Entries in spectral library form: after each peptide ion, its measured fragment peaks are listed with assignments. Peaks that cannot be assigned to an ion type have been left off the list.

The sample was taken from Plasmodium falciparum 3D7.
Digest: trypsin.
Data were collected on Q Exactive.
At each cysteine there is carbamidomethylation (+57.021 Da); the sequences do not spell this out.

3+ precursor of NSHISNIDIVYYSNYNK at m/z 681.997
881.41(100) b8
951.42(46) y7
788.36(43) y6
625.29(37) y5
339.14(36) b3
452.23(33) b4
994.50(32) b9
653.30(25) b6
201.12(22) int IS
261.16(20) y2
299.14(18) int YY-CO
766.38(18) b7
173.13(16) int IS-CO
424.22(15) y3
202.08(14) b2
321.13(13) b3-H2O
1050.49(12) y8
365.15(12) int YSN
635.29(12) b6-H2O
229.12(10) int ID
538.26(10) y4
278.11(9) int NY
251.15(9) int HI
147.11(9) y1
1093.56(9) b10
244.13(7) y2-NH3
327.13(7) int YY
863.40(6) b8-H2O
528.21(6) int YYSN
521.24(6) b5-H2O
183.11(6) int IS-H2O
977.47(5) b9-NH3
749.36(5) b7-NH3
223.16(5) int HI-CO
Reliability: confident

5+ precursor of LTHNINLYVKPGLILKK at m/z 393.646
768.53(100) y7
136.08(89) imm Y
239.11(53) int TH
353.16(40) int THN
466.24(35) b4
388.29(34) y3
268.17(31) int PGL
147.11(28) y1
275.21(26) y2
381.25(26) int PGLI
896.63(25) y8
438.24(22) a4
242.19(21) int LK
200.14(18) int NI-CO
693.37(18) b6
494.33(17) int PGLIL
622.43(16) int PGLILK
252.11(15) int HN
155.08(14) int PG
396.26(13) int KPGL
501.38(13) y4
551.33(12) a5
1158.76(11) y10
228.17(11) int VK
671.48(10) y6
228.13(9) int NI
352.20(8) b3
579.32(8) b5
257.20(8) y2-H2O
806.45(8) b7
995.70(6) y9
283.18(6) int KPG
335.15(6) int THN-H2O
676.34(5) b6-NH3
334.19(5) b3-H2O
479.23(5) int HNIN
365.19(5) int HNI
221.10(5) int TH-H2O
Reliability: confident

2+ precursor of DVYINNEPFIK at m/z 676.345
136.08(100) imm Y
129.10(80) y1-H2O
187.11(49) a2
120.08(34) imm F
504.32(29) y4
147.11(25) y1
215.10(23) b2
249.16(22) int YI-CO
861.44(21) y7
130.09(18) y1-NH3
245.13(13) int PF
974.53(11) y8
378.17(9) b3
260.20(7) y2
102.06(6) imm E
358.21(6) int PFI
244.09(6) int NE
358.13(6) int NNE
747.40(5) y6
101.11(5) imm K
844.42(5) y7-NH3
217.13(5) int PF-CO
1137.59(4) y9
277.15(4) int YI
615.35(3) y5-H2O
228.13(3) int IN
Reliability: confident

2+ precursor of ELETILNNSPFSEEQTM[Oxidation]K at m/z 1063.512
455.22(100) b4-H2O
215.14(67) a2
1048.51(63) y9-CH4SO
1112.50(60) y9
213.09(56) int ET-H2O
243.14(55) b2
568.30(48) b5-H2O
473.23(36) b4
225.13(36) b2-H2O
1476.71(35) y13-CH4SO
1363.63(33) y12-CH4SO
354.17(32) b3-H2O
1427.62(31) y12
372.18(31) b3
1540.71(29) y13
231.10(28) int ET
1135.54(28) y10-CH4SO
395.20(27) y3
1199.54(26) y10
344.19(26) a3
868.38(23) y7
652.30(22) y5
804.38(21) y7-CH4SO
1249.58(20) y11-CH4SO
588.31(19) y5-CH4SO
1313.58(18) y11
419.20(17) int SPFS
294.15(17) y2
586.31(16) b5
523.26(14) y4
590.25(13) int PFSEE
185.09(12) int SP
558.32(12) a5
331.20(12) y3-CH4SO
718.31(11) int PFSEEQ
1523.69(10) y13-NH3
717.35(10) y6-CH4SO
1410.60(10) y12-NH3
228.14(10) int LN
167.08(9) int SP-H2O
459.26(9) y4-CH4SO
457.27(9) int LETI
781.35(9) y6
505.25(8) y4-H2O
147.11(8) y1
681.39(8) b6-H2O
1094.49(8) y9-H2O
634.29(8) y5-H2O
Reliability: probable